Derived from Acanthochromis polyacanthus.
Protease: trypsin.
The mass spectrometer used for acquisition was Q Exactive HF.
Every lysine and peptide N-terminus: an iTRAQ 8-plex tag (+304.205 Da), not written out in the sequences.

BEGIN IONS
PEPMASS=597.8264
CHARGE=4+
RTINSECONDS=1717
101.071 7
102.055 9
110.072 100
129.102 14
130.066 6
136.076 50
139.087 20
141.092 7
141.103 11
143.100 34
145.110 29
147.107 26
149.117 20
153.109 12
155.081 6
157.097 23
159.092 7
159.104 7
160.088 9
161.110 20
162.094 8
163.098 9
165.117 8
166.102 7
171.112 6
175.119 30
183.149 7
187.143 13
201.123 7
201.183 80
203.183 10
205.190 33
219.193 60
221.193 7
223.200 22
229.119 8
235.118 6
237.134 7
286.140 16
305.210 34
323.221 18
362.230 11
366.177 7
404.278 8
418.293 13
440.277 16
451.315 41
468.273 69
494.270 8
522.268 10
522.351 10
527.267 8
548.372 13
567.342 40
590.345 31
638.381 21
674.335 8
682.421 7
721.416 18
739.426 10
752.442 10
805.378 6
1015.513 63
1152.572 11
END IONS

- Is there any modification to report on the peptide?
  Nope.

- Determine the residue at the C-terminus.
  R, arginine.

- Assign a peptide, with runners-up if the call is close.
  YVATLGVEVHPLMFHTNR
Certainty: 99%

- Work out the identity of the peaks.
  y1 = 175.119 | y4 = 527.267 | y5 = 674.335 | y6 = 805.378 | y8 = 1015.513 | y9 = 1152.572 | b1 = 468.273 | b2 = 567.342 | b3 = 638.381 | b4 = 739.426 | b4-H2O = 721.416 | a1 = 440.277 | internal-GVE = 286.140 | internal-EVH = 366.177 | immonium E = 102.055 | immonium H = 110.072 | immonium Y = 136.076 | intact tag = 305.210